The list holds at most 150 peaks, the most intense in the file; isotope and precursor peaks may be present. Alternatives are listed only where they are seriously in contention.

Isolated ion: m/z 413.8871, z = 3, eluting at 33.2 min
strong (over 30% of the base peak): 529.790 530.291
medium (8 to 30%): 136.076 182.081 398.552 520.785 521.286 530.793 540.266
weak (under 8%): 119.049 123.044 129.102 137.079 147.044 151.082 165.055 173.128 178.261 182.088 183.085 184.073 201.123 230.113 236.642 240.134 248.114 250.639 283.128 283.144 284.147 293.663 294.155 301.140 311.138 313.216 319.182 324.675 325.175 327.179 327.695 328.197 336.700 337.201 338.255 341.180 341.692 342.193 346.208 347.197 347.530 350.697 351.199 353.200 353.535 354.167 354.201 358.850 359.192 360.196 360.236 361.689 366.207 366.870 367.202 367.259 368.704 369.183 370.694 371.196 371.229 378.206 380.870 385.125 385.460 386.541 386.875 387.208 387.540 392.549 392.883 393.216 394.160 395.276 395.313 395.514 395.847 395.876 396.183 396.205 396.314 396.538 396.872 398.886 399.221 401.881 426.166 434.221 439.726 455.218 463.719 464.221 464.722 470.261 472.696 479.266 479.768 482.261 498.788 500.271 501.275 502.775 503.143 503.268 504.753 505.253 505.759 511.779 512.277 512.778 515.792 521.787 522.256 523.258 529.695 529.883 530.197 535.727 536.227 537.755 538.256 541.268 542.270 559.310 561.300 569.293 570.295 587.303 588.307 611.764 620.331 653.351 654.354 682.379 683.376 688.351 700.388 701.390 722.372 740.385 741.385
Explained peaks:
182.081  y1
283.128  y2
540.266  y4
653.351  y5
327.179  y5^2+
740.385  y6
370.694  y6^2+
371.229  b3
500.271  b4
250.639  b4^2+
587.303  b5
294.155  b5^2+
700.388  b6
350.697  b6^2+
479.266  b8^2+
529.790  b9^2+
394.160  y3-H2O
522.256  y4-H2O
722.372  y6-H2O
361.689  y6-H2O^2+
240.134  b2-H2O
482.261  b4-H2O
569.293  b5-H2O
682.379  b6-H2O
341.692  b6-H2O^2+
470.261  b8-H2O^2+
520.785  b9-H2O^2+
559.310  a5
620.331  parent^2+
173.128  internal SI-CO
201.123  internal SI
341.180  internal KET-H2O
359.192  internal KET
136.076  imm Y
137.079  imm Y 13C
183.085  y1 13C
342.193  b6-H2O^2+ 13C
351.199  b6^2+ 13C
360.196  internal KET 13C
371.196  y6^2+ 13C
479.768  b8^2+ 13C
501.275  b4 13C
521.286  b9-H2O^2+ 13C
521.787  b9-H2O^2+ 13C2
523.258  y4-H2O 13C
530.291  b9^2+ 13C
530.793  b9^2+ 13C2
541.268  y4 13C
542.270  y4 13C2
570.295  b5-H2O 13C
588.307  b5 13C
654.354  y5 13C
701.390  b6 13C
741.385  y6 13C
Ranked matches:
* KELESIKETY (99%)
Elemental formula: C55H90N12O20 | Calculated monoisotopic mass: 1238.6394 Da | Error: +0.0 ppm | Matched intensity: 70% | Bonds covered: 6 of 9 | Protein match: Formin-like protein 3 (FMNL3, Q8IVF7) | Protein positions: 435-444 | Protein's organism: Homo sapiens | Precursor neutral mass: 1238.639 Da

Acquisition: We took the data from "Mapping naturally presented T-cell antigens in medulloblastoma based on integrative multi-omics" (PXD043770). The sample comes from Homo sapiens. Conditions of this sample: material: brain tumor tissue; clinical group: medulloblastoma; extract: HLA class I immunoprecipitation (W6/32). The spectra come from peptides that were not subjected to protease digestion. Instrument: Orbitrap Fusion Lumos; fragmentation: CID.